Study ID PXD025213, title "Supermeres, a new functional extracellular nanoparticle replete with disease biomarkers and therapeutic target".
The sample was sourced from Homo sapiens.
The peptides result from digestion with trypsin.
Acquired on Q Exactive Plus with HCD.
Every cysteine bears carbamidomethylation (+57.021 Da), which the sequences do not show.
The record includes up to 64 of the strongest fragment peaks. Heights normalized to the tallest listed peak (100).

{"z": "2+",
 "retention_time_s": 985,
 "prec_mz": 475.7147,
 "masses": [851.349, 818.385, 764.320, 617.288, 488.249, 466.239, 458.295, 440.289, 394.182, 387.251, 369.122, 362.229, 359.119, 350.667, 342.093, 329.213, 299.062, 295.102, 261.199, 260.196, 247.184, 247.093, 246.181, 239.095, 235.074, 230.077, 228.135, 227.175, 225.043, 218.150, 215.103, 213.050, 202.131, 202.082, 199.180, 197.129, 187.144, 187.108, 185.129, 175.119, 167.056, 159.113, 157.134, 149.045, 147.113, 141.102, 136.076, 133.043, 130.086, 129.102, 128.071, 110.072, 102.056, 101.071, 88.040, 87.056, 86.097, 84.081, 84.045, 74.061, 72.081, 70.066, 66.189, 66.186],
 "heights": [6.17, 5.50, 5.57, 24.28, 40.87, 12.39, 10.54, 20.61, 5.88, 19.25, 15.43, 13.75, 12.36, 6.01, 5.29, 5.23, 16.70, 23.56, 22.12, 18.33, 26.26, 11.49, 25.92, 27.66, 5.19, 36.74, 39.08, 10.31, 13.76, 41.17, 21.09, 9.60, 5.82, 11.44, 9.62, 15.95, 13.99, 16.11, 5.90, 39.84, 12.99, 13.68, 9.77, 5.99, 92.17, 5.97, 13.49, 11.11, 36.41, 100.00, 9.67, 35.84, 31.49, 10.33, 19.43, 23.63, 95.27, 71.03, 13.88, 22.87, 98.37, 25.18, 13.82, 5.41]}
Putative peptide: VSM[+15.9949]EPSER - near certain, 99%
Molecular formula: C37H63N11O16S | Precursor error: -2.8 ppm | Explained intensity: 22% | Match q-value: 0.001 | Species: Homo sapiens | Residues whose order the peaks leave open: P5-E7
Peaks accounted for: 70.066 (immonium P) | 72.081 (immonium V) | 84.045 (immonium E-18) | 102.056 (immonium E) | 159.113 (a2) | 175.119 (y1) | 187.108 (b2) | 488.249 (y4) | 617.288 (y5) | 764.320 (y6) | 851.349 (y7)